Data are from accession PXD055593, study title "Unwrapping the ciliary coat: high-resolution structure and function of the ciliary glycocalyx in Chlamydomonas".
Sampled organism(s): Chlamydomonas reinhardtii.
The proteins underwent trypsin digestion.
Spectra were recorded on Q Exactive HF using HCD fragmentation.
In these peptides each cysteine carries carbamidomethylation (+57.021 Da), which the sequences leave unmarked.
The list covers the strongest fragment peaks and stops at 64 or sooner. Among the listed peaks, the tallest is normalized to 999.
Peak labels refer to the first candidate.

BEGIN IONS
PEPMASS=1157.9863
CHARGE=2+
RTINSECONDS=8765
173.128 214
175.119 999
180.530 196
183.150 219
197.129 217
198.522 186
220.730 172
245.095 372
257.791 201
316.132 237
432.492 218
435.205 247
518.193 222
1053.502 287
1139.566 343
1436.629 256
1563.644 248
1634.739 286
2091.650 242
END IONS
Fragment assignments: 175.119 [y_1], 316.132 [int PM[Oxidation]A], 518.193 [b_5], 1053.502 [y_9], 1634.739 [y_14]
Sequences that fit: {"DSPM[Oxidation]AYASYMEAPLYMTSDR": "tentative, 60%"}